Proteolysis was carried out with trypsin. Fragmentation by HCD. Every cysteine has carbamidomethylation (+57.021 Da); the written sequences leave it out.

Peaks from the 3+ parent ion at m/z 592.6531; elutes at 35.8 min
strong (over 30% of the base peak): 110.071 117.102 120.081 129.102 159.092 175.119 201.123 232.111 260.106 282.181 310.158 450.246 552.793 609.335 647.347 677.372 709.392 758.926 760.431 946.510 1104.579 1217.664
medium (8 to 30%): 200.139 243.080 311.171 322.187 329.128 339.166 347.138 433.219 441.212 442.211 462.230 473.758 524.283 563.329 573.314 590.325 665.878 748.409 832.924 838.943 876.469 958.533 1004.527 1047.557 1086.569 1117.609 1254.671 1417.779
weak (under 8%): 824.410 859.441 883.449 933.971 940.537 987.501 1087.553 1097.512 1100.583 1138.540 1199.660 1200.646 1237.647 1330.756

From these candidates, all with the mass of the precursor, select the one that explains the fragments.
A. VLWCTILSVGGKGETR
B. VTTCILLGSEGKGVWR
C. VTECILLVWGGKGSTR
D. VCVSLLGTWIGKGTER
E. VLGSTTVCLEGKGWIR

Choose D, VCVSLLGTWIGKGTER.

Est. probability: 0.99
Peak assignments: y(1) at 175.119, y(4) at 462.230, y(5) at 590.325, y(6) at 647.347, y(7) at 760.431, y(8) at 946.510, y(8)(2+) at 473.758, y(9) at 1047.557, y(9)(2+) at 524.283, y(10) at 1104.579, y(10)(2+) at 552.793, y(11) at 1217.664, y(11)(2+) at 609.335, y(12) at 1330.756, y(12)(2+) at 665.878, y(13) at 1417.779, y(13)(2+) at 709.392, y(14)(2+) at 758.926, y(15)(2+) at 838.943, b(2) at 260.106, y(10)-H2O at 1086.569, y(10)-NH3 at 1087.553, y(11)-H2O at 1199.660, y(11)-NH3 at 1200.646, b(13)-H2O(2+) at 677.372, a(2) at 232.111, int SL at 201.123, int CVS-H2O at 329.128, int CVS at 347.138, immonium W at 159.092